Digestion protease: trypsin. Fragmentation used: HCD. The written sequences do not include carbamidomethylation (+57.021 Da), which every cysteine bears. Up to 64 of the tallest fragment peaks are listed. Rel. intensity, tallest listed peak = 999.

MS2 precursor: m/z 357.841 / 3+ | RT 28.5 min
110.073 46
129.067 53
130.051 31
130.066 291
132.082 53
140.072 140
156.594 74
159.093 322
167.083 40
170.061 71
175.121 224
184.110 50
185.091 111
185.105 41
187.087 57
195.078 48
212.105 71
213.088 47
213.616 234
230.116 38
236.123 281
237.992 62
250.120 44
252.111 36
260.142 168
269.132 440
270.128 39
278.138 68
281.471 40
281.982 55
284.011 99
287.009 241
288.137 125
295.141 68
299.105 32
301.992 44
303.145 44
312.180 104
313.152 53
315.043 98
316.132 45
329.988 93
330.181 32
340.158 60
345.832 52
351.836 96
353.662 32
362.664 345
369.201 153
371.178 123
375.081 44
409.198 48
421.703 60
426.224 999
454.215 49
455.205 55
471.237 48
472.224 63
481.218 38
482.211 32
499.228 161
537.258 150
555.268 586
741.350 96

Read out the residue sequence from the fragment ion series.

In neutral form, the 3+ precursor at m/z 357.841 has a mass of 1070.501 Da.

Beginning at water plus a proton (19.018), read the y ions from the C-terminus:
y1 175.121: +156.103 = R
y2 312.180: +137.059 = H
y3 369.201: +57.021 = G
y4 426.224: +57.023 = G
y5 555.268: +129.044 = E
y6 741.350: +186.082 = W
Spacing between the final y ion and MH+: 330.16 = a gap of unknown composition

That gives [330.16]WEGGHR; these steps do not settle the rest.

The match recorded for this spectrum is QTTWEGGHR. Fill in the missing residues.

QTT accounts for the 330.16 gap (calc. 330.154).
The peptide's calculated mass is 1070.489 Da.

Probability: 0.99
Identified fragments:
175.121 → y1
312.180 → y2
156.594 → y2++
369.201 → y3
185.105 → y3++
426.224 → y4
213.616 → y4++
555.268 → y5
278.138 → y5++
741.350 → y6
371.178 → y6++
421.703 → y7++
281.471 → y7+++
472.224 → y8++
230.116 → b2
409.198 → y4-NH3
537.258 → y5-H2O
269.132 → y5-H2O++
362.664 → y6-NH3++
212.105 → b2-H2O
213.088 → b2-NH3
313.152 → b3-H2O
351.836 → parent-H2O+++
252.111 → internal-GGH
260.142 → internal-TW-CO
270.128 → internal-TW-H2O
288.137 → internal-TW
316.132 → internal-WE
110.073 → Imm-H
159.093 → Imm-W